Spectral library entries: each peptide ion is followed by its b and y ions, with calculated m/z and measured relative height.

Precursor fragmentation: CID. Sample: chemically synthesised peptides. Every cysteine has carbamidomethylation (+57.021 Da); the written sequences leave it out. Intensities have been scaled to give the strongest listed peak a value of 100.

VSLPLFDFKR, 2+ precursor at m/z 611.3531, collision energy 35
{175.119, 1} "y1"
{187.108, 1} "b2"
{300.192, 1} "b3"
{303.214, 1} "y2"
{356.692, 1} "y5^2+"
{397.245, 1} "b4"
{413.235, 1} "y6^2+"
{450.282, 6} "y3"
{461.761, 100} "y7^2+"
{510.329, 1} "b5"
{518.303, 43} "y8^2+"
{524.297, 9} "b9^2+"
{561.819, 13} "y9^2+"
{565.309, 6} "y4"
{657.397, 1} "b6"
{712.378, 15} "y5"
{772.424, 2} "b7"
{825.462, 6} "y6"
{919.492, 1} "b8"
{922.515, 69} "y7"
{1035.599, 3} "y8"
{1047.587, 2} "b9"
{1122.631, 1} "y9"

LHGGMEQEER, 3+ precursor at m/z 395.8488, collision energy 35
{152.584, 1} "y2^2+"
{175.119, 10} "y1"
{183.100, 1} "b4^2+"
{217.106, 3} "y3^2+"
{248.620, 6} "b5^2+"
{251.150, 2} "b2"
{281.135, 33} "y4^2+"
{304.162, 35} "y2"
{308.172, 1} "b3"
{313.142, 50} "b6^2+"
{345.656, 8} "y5^2+"
{365.193, 2} "b4"
{377.171, 99} "b7^2+"
{411.177, 1} "y6^2+"
{433.204, 100} "y3"
{441.692, 35} "b8^2+"
{468.198, 2} "y8^2+"
{496.234, 36} "b5"
{506.214, 5} "b9^2+"
{536.727, 2} "y9^2+"
{561.263, 43} "y4"
{625.276, 27} "b6"
{690.305, 3} "y5"
{753.335, 2} "b7"
{882.377, 1} "b8"

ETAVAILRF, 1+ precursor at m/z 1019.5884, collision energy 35
{322.187, 1} "y2"
{401.203, 1} "b4"
{435.271, 3} "y3"
{472.240, 9} "b5"
{548.355, 4} "y4"
{585.324, 10} "b6"
{619.393, 3} "y5"
{698.408, 7} "b7"
{718.461, 3} "y6"
{789.498, 5} "y7"
{854.509, 100} "b8"
{890.546, 64} "y8"